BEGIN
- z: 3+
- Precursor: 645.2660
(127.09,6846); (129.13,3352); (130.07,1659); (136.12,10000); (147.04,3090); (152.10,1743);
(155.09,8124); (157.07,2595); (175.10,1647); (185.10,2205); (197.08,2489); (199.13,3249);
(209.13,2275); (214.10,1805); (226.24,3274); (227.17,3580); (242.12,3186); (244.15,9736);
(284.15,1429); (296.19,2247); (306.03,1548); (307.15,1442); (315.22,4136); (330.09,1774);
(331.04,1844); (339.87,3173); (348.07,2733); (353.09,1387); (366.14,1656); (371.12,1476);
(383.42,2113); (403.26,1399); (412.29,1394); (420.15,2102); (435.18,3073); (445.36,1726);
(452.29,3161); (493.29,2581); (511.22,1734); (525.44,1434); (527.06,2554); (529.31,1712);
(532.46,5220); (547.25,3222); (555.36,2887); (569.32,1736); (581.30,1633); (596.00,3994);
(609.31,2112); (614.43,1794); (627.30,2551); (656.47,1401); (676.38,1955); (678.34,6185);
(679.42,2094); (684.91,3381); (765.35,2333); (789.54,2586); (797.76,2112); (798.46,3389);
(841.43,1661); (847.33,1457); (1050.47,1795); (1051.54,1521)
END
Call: GPSPEGSSSSES(+79.97)SPEHAPK - 35%; GPSPEGSSSS(+79.97)ESSPEHAPK - 25%; GPSPEGSSSSESS(+79.97)PEHAPK - 15%; GPSPEGSSS(+79.97)SESSPEHAPK - 15%
The doubt is over which residue is modified.
Organism: Mus musculus
Measured neutral mass: 1932.776 Da
Peak annotations, taking the likeliest candidate:
244.15 → y2
155.09 → b2
127.09 → a2
678.34 → y6
315.22 → y3
798.46 → y15(2+)
684.91 → y14-H3PO4(2+)
129.13 → y1-H2O
226.24 → y2-H2O
242.12 → b3
339.87 → y6(2+)
452.29 → y4
147.04 → y1
765.35 → y7
383.42 → y7(2+) or y10(3+)
679.42 → y6 13C
214.10 → a3
1050.47 → y10-H3PO4
569.32 → y11-H3PO4(2+)
841.43 → y17-H3PO4(2+)
581.30 → y5
1051.54 → y10-H3PO4 13C
847.33 → y16(2+)
656.47 → y13-H3PO4(2+)

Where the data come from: organism=Mus musculus. These spectra were measured on Orbitrap Fusion Lumos. Low-resolution MS/MS; allow 0.5 m/z on fragment masses.